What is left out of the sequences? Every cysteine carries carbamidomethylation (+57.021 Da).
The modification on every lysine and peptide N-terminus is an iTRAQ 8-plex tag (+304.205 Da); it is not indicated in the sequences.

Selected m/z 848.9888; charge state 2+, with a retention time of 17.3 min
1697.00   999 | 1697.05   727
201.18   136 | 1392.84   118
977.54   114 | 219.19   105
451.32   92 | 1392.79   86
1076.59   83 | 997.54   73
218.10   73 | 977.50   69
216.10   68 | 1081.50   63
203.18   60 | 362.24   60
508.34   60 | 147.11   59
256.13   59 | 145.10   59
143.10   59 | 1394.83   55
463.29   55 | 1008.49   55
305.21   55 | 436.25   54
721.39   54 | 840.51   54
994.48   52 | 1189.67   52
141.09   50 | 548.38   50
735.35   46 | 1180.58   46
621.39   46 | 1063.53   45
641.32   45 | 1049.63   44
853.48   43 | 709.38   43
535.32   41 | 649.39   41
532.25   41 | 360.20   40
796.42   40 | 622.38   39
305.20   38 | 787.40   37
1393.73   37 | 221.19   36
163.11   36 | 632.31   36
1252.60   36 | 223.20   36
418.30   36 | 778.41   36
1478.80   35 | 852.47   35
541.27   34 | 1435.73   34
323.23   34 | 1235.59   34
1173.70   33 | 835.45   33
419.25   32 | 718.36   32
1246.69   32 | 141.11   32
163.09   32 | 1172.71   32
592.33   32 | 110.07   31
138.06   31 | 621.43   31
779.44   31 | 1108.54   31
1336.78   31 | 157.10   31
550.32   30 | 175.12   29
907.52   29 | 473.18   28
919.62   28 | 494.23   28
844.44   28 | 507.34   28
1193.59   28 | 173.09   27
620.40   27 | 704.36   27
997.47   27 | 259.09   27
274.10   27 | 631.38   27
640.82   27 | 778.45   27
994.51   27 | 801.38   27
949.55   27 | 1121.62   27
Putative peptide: GTSVEAQVLGK [fairly high, 90%]
Modifications: only the fixed ones
Formula: C60[13C]14H129N19[15N]2O23
Monoisotopic mass: 1695.9981 Da
Share of listed intensity explained: 28%
Cleavages seen: 7 of 10
Residues whose order the peaks leave open: E5-V8
Matched peaks: 451.32 = y1+ | 508.34 = y2+ | 621.43 = y3+ | 362.24 = b1+ | 463.29 = b2+ | 550.32 = b3+ | 649.39 = b4+ | 1076.59 = b8+ | 1189.67 = b9+ | 1246.69 = b10+ | 631.38 = b4-H2O+ | 621.39 = a4+ | 840.51 = prec-NH3++ | 1697.00 = prec+ | 305.21 = cleaved tag

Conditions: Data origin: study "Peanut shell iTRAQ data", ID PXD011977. The biological source of the sample is Arachis hypogaea. Sample conditions: run type: fraction series; material: shell; extract: high-pH reversed-phase peptide fraction; itraq channels: mixed treatment conditions. The enzyme used for digestion was trypsin. Measurements were performed with TripleTOF 5600 as the instrument.